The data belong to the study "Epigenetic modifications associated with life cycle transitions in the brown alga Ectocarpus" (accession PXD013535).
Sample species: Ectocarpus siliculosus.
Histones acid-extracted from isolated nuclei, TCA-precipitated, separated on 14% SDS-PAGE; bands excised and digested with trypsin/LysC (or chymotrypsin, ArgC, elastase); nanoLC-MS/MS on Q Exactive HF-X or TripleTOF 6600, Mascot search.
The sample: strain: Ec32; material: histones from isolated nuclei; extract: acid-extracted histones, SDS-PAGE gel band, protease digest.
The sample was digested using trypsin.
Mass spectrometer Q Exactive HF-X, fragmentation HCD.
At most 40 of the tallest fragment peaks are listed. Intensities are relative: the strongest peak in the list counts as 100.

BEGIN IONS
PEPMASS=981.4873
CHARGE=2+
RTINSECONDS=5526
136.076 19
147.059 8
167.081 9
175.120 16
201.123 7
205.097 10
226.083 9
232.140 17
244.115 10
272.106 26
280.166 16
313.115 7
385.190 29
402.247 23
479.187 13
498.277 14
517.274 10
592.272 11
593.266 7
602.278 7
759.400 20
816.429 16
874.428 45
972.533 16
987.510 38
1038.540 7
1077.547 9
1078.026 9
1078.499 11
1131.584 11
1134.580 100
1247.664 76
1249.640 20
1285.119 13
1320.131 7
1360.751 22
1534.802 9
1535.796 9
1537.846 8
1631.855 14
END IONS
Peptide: ENSPC(pam)IIFIDEIDAVGR - 0.90
PTMs: propionamide on C5 | Elemental formula: C85H136N22O29S | Error: +1.8 ppm | Protein's organism: Ectocarpus siliculosus
Fragment annotation: 175.120 is y1; 232.140 is y2; 402.247 is y4; 517.274 is y5; 759.400 is y7; 874.428 is y8; 987.510 is y9; 1134.580 is y10; 1247.664 is y11; 1360.751 is y12; 1534.802 is y13; 1631.855 is y14; 816.429 is y14^2; 226.083 is b2-H2O; 313.115 is b3-H2O; 272.106 is int(PC(pam)); 385.190 is int(PC(pam)I); 498.277 is int(PC(pam)II); 1535.796 is y13+i